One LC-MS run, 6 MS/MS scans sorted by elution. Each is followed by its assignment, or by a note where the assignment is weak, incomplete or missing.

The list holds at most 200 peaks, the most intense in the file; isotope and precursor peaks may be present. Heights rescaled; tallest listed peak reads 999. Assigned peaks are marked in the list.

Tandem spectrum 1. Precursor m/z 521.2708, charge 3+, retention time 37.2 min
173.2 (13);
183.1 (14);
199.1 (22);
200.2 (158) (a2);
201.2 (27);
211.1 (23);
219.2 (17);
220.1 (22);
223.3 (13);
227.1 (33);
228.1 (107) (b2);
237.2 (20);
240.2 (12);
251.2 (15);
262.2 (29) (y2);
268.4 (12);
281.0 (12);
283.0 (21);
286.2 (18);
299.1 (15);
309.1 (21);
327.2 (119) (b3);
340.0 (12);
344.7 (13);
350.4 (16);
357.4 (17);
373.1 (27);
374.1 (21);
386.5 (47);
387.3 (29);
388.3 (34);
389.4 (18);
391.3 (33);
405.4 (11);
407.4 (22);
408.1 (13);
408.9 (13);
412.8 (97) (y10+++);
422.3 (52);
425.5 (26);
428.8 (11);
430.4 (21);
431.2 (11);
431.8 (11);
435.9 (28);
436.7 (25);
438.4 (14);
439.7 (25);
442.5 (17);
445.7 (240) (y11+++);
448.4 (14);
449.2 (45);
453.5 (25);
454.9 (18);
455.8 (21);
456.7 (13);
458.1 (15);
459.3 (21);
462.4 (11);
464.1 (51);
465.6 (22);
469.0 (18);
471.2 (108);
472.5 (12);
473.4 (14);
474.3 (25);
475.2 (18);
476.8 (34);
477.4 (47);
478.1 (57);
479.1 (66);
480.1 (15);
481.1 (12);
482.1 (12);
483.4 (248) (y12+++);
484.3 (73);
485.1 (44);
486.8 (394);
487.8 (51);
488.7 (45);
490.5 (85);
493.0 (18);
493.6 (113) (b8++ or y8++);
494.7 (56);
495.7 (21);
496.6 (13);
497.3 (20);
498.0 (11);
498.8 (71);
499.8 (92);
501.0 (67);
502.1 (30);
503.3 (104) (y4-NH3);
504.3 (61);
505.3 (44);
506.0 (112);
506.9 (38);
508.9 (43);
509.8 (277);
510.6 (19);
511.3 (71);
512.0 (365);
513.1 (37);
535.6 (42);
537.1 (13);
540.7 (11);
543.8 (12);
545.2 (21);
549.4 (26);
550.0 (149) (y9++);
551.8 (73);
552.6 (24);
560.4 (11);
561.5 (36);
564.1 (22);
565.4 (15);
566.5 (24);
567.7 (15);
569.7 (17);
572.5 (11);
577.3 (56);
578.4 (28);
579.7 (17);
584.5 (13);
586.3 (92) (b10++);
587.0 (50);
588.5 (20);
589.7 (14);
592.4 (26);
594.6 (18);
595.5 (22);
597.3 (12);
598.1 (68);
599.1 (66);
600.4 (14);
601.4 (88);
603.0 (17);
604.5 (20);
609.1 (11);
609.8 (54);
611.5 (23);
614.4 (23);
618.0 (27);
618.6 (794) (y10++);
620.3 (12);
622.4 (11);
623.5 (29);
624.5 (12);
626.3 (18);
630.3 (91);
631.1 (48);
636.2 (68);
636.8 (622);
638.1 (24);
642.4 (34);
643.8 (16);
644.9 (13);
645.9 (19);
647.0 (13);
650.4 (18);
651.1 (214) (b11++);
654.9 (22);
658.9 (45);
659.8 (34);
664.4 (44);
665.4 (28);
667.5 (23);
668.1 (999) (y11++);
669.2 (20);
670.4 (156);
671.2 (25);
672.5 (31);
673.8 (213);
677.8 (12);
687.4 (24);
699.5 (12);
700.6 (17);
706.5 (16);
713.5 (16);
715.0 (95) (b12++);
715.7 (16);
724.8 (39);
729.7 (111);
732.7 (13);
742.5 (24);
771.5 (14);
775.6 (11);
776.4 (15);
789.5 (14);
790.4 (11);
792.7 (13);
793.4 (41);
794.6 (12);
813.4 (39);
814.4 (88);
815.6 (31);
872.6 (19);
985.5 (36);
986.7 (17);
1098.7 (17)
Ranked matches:
  NLVHIITH(+57.02)GEEKD (prob. 0.65)
  NLVHIITHGE(+57.02)EKD (prob. 0.05)
  other (prob. 0.30)

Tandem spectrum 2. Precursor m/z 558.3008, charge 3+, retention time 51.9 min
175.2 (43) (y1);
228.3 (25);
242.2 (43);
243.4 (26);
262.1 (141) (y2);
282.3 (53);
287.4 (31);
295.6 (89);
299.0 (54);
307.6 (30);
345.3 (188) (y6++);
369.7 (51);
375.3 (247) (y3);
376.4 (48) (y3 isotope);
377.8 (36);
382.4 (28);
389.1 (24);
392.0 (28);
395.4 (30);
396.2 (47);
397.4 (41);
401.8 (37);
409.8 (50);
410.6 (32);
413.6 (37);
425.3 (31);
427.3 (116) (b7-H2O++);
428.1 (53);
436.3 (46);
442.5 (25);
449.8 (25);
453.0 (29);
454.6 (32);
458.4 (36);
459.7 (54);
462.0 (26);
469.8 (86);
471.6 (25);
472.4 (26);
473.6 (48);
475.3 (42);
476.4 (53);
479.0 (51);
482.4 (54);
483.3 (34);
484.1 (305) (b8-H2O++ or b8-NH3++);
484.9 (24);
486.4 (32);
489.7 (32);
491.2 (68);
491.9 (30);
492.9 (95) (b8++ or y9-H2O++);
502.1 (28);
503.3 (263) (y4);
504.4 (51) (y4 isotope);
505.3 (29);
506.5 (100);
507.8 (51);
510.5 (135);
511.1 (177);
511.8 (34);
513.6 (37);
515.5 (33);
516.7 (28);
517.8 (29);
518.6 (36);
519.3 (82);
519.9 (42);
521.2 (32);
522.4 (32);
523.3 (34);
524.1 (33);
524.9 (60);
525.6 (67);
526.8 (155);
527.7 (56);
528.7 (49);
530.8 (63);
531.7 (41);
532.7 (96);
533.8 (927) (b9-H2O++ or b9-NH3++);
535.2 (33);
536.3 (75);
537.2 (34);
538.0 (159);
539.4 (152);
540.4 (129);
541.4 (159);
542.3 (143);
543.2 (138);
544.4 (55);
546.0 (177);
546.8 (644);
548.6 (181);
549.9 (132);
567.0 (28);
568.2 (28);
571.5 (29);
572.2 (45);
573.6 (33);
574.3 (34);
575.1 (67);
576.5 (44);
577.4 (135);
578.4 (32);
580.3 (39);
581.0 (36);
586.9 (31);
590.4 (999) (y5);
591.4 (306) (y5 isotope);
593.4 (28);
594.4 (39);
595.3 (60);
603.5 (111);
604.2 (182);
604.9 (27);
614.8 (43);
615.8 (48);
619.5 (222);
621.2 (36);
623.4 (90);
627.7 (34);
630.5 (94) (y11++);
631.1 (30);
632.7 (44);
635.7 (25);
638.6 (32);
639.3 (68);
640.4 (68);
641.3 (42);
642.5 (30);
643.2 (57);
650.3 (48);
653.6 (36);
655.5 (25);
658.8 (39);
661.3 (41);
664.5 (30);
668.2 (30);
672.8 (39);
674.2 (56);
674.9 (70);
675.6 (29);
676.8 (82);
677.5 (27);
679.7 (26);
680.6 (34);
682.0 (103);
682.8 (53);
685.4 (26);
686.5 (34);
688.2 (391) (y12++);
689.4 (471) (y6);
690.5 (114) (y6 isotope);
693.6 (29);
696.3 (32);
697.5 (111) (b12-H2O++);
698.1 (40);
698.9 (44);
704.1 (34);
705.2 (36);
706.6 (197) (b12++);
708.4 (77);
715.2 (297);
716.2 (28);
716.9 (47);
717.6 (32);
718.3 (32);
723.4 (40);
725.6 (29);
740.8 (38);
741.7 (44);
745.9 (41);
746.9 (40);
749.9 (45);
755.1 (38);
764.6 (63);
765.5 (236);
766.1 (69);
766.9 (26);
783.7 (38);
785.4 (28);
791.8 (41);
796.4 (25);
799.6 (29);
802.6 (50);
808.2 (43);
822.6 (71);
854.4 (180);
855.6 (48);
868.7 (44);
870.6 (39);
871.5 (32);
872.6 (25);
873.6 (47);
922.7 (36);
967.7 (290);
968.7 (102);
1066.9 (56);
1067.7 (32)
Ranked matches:
  (+57.02)-QLDEKEALVSQLSR (prob. 0.65)
  other (prob. 0.35)

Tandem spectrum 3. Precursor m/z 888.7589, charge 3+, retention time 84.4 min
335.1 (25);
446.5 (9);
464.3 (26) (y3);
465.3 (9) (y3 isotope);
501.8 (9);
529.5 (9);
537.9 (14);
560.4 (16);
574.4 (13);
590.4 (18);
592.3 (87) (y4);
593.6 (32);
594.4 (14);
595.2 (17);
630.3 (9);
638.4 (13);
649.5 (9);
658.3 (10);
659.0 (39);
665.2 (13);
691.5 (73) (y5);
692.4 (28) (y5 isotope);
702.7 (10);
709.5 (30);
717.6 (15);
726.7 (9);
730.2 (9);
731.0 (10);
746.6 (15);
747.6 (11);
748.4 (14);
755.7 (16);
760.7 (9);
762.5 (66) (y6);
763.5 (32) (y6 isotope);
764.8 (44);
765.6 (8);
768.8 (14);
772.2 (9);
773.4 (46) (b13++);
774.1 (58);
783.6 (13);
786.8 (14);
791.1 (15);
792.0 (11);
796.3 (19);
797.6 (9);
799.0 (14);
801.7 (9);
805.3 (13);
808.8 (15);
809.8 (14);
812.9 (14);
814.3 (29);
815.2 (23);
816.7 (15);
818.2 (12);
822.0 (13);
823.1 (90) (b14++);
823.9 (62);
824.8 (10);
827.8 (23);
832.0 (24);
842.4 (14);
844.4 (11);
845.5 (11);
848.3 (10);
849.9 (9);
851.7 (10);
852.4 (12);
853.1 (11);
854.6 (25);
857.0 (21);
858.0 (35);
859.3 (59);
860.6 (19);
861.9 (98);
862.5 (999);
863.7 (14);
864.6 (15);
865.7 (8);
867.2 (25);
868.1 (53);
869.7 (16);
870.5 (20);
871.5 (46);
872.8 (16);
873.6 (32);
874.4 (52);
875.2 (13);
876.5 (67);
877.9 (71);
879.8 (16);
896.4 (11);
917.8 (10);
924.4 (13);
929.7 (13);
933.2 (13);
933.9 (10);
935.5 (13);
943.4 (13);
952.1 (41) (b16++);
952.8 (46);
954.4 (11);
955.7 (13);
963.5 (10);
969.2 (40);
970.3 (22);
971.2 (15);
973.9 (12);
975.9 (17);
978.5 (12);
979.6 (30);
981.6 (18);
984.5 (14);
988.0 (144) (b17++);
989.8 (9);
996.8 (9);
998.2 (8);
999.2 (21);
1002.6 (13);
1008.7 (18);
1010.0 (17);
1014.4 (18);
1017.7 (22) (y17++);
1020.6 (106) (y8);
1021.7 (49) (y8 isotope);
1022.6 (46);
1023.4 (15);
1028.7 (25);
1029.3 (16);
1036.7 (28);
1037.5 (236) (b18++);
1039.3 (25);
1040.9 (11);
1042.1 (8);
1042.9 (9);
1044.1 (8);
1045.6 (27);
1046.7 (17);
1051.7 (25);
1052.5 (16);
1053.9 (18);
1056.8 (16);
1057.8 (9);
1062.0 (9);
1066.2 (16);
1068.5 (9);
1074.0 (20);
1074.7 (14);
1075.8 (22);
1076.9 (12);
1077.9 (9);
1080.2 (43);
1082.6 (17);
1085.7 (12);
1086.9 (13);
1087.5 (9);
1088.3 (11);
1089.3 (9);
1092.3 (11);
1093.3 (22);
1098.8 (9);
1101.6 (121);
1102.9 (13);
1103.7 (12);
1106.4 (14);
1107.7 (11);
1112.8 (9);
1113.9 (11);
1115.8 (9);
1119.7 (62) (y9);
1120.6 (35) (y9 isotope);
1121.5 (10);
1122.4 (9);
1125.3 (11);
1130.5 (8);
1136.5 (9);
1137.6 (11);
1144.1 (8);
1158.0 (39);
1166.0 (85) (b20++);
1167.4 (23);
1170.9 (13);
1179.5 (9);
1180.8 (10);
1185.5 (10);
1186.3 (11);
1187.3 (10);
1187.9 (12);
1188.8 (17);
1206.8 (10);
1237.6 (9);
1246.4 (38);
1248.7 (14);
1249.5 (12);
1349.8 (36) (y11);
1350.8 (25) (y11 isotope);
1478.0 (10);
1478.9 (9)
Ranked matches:
  (+57.02)-KKMDADLSQLQTEVEEAVQEC(+57.02)R (prob. 0.20)
  KK(+57.02)MDADLSQLQTEVEEAVQEC(+57.02)R (prob. 0.15)
  K(+57.02)KMDADLSQLQTEVEEAVQEC(+57.02)R (prob. 0.15)
  KKMD(+57.02)ADLSQLQTEVEEAVQEC(+57.02)R (prob. 0.10)
  other (prob. 0.40)

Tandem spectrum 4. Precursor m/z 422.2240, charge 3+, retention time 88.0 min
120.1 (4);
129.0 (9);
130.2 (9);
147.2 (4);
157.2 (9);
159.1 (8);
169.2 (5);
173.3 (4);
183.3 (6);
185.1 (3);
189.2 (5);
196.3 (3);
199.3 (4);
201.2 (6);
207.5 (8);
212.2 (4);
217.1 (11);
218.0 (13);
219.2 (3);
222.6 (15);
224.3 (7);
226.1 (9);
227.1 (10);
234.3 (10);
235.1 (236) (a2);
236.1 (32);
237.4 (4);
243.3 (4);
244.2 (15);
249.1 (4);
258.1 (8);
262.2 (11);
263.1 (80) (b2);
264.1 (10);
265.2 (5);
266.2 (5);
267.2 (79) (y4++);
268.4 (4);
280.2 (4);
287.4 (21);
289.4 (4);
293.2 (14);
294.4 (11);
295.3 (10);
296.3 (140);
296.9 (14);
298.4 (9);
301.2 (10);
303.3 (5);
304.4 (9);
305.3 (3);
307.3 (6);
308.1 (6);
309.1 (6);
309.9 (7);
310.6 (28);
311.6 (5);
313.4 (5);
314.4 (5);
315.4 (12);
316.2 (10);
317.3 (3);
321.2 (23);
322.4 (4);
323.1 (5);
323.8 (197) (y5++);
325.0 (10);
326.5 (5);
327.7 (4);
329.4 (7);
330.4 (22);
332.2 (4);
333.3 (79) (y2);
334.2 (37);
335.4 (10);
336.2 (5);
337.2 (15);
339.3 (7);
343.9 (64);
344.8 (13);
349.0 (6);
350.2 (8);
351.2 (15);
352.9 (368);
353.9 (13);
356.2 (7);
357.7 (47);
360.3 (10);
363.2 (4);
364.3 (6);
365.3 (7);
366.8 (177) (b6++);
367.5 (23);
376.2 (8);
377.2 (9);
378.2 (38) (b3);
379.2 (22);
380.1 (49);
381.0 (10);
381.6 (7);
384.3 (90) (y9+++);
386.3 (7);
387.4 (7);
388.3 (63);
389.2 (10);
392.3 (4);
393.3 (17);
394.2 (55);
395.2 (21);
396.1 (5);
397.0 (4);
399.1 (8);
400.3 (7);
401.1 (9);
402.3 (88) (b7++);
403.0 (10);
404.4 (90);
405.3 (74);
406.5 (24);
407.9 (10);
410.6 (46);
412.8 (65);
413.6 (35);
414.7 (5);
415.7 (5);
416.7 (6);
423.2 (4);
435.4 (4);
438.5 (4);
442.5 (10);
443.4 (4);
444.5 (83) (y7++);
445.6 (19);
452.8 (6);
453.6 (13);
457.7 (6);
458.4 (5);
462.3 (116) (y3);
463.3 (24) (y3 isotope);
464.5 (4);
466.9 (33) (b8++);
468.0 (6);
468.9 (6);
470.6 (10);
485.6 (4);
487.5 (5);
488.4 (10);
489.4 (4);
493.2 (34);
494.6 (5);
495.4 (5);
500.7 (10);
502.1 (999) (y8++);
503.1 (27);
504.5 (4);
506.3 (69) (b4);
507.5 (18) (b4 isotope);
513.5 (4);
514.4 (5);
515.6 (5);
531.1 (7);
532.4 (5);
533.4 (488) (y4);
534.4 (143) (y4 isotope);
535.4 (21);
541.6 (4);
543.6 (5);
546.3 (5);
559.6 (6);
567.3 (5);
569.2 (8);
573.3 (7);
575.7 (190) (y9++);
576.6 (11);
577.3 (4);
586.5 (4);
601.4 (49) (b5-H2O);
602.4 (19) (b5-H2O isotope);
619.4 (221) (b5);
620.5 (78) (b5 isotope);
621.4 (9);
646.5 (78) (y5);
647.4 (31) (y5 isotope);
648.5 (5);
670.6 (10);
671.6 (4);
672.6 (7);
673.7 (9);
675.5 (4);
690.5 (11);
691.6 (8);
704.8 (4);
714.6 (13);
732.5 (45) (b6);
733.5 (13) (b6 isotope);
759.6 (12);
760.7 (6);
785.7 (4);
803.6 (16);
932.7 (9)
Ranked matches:
  N(+0.98)FDKILAEWK (prob. 0.95)
Chemical formula: C60H89N13O17

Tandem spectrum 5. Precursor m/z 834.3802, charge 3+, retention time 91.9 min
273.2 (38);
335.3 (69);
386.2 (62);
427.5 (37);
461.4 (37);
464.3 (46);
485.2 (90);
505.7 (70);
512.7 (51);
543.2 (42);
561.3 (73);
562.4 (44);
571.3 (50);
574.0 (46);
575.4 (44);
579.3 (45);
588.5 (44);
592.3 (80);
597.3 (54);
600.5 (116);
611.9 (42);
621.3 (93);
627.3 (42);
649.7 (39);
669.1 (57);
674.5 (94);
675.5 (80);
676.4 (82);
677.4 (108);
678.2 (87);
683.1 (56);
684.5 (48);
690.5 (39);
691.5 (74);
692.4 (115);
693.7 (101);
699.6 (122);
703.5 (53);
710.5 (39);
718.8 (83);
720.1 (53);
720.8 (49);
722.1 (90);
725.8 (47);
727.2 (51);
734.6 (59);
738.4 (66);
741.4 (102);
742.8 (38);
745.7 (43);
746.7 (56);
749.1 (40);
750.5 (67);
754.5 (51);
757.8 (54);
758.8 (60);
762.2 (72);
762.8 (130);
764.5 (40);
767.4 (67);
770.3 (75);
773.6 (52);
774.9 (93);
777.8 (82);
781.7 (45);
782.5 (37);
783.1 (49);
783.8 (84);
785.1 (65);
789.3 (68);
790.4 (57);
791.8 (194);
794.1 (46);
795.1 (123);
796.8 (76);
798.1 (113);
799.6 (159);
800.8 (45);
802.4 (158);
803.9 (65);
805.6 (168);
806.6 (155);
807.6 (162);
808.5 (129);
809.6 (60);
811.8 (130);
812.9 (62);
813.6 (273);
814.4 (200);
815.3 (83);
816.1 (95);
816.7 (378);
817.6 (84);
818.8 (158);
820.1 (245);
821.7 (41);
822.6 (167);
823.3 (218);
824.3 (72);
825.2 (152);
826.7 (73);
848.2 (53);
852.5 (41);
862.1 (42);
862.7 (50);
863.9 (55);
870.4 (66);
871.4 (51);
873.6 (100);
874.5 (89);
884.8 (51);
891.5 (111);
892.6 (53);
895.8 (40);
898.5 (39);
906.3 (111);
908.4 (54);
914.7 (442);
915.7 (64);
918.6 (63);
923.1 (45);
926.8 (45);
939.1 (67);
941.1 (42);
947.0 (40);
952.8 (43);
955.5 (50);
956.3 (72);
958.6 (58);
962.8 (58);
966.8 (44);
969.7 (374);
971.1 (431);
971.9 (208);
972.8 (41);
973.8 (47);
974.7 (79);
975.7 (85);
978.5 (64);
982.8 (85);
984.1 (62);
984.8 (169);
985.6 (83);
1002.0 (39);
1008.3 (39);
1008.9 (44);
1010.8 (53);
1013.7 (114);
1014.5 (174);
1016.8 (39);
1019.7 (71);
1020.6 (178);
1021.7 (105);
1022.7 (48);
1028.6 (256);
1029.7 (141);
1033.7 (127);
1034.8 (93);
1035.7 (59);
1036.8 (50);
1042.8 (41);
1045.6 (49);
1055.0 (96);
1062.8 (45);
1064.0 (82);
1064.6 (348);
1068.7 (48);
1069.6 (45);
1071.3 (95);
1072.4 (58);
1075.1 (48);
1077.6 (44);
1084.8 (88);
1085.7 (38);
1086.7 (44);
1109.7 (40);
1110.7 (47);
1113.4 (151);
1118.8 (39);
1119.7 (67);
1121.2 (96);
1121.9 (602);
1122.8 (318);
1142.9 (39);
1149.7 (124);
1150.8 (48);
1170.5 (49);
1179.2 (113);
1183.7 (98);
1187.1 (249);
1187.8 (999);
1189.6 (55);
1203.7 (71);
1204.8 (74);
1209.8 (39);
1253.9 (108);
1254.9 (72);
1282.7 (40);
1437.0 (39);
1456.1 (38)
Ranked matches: unknown

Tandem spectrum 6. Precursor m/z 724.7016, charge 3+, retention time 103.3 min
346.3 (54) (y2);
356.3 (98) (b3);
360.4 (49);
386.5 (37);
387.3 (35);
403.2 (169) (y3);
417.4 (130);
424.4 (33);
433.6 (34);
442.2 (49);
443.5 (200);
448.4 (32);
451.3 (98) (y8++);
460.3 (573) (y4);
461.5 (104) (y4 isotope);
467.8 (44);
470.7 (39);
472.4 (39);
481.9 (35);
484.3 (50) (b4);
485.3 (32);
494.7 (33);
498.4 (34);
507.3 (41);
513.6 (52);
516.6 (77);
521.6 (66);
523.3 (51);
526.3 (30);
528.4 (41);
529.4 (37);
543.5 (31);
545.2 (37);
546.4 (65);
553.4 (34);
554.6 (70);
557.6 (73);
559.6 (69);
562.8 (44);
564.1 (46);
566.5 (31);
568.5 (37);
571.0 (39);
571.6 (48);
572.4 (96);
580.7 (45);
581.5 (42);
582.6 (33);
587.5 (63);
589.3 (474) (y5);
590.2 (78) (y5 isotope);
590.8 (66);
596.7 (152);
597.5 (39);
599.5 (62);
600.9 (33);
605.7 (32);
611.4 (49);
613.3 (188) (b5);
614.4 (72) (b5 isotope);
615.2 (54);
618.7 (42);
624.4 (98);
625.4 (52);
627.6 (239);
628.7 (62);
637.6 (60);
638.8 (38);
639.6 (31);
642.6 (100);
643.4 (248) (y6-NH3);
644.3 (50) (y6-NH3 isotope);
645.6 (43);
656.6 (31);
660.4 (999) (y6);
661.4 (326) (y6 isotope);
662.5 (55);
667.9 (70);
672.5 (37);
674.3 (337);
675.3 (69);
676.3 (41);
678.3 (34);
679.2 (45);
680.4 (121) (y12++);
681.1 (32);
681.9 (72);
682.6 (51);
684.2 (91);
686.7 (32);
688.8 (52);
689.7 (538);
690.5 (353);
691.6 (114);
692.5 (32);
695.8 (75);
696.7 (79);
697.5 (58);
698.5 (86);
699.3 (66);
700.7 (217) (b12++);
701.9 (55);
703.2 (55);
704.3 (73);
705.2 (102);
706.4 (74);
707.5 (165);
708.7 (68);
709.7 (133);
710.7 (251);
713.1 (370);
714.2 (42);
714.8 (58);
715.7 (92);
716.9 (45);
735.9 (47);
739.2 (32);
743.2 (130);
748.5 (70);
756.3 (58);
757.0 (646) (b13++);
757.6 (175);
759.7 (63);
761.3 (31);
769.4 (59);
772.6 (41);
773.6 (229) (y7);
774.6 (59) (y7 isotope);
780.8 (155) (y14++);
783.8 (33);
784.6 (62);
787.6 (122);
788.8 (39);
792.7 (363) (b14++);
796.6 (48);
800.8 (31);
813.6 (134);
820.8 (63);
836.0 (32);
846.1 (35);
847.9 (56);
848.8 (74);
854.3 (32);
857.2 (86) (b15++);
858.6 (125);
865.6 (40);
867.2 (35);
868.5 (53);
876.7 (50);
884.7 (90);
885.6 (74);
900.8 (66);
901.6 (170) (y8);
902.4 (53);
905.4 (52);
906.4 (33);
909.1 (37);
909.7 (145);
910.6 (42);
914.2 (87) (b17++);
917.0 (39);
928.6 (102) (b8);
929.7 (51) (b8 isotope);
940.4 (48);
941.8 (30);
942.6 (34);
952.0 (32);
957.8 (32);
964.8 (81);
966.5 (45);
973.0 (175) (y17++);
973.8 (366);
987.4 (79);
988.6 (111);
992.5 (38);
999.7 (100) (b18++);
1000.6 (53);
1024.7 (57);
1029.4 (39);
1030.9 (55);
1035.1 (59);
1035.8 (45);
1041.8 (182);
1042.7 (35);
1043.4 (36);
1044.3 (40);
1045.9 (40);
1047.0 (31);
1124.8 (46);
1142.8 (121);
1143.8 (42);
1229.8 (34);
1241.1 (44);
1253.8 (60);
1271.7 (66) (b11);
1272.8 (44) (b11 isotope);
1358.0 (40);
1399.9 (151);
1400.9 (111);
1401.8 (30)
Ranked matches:
  NLQQEISDLTEQIAEGGK(+43.01)R (prob. 0.90)
Chemical formula: C89H150N28O35

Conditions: The material is from Mus musculus. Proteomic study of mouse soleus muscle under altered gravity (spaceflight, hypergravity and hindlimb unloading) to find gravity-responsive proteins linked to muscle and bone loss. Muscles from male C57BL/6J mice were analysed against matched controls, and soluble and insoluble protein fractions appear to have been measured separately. Experimental condition: strain: C57BL/6J; material: soleus muscle; treatment: hindlimb unloading. Digest: trypsin. The mass spectrometer was LTQ Orbitrap Elite. Fragments were measured at unit resolution, so match them within 0.5 m/z.